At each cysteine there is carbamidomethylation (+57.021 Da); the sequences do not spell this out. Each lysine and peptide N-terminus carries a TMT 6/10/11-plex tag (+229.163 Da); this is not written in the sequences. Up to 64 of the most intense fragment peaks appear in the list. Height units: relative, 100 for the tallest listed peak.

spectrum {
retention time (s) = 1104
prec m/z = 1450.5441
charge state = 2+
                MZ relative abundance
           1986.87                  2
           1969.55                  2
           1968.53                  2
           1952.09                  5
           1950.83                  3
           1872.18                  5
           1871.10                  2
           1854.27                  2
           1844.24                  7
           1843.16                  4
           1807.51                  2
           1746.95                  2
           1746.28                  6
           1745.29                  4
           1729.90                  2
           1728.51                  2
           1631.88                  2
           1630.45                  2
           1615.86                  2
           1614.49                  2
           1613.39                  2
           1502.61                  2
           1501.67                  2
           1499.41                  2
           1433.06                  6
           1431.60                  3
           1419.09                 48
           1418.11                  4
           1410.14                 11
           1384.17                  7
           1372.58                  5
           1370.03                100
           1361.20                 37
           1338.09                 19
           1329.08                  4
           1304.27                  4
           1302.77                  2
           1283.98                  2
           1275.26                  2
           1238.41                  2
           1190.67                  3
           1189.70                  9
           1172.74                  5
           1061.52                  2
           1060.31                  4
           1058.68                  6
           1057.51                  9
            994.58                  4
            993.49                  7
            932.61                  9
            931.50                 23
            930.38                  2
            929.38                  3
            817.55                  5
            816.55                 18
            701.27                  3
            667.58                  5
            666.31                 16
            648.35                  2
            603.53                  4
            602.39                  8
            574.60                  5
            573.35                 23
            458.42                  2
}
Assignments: b2 = 458.42, b3 = 573.35, y6 = 666.31, b4 = 701.27, b5 = 816.55, b5 M+1 = 817.55, b6 = 931.50, b6 M+1 = 932.61, y9 = 1057.51, y9 M+1 = 1058.68, b8 = 1189.70, b8 M+1 = 1190.67, b10-H3PO4 = 1372.58, b11-H3PO4 = 1501.67, b11-H3PO4 M+1 = 1502.61, y17-H3PO4 = 1986.87
Best candidate: EVDQDDEENS[Phospho]EEDEM[Oxidation]DSGTM[Oxidation]VR (confidence 99%)
Modifications: phosphorylation on S10, oxidation on M15 and oxidation on M20 | Monoisotopic mass: 2899.0735 Da | From protein: Serine/threonine-protein kinase 4 (STK4, Q13043) | Order not fixed by the main ion series: E1-V2, N9-D13, E14-D16, S17-R22

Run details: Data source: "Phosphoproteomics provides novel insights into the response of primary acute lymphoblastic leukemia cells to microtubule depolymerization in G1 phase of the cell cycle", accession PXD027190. Taxon: Homo sapiens. Recorded for this sample: strain: ALL-5 primary acute lymphoblastic leukemia cells; material: cells (G1 phase, elutriated); health: acute lymphoblastic leukemia; medium: Iscove's Modified Dulbecco's Medium with supplements; extract: phosphopeptide enriched (TiO2 and Fe-NTA). The proteins underwent trypsin digestion. Run on Orbitrap Fusion Lumos. MS2 resolution: low (0.5 m/z tolerance).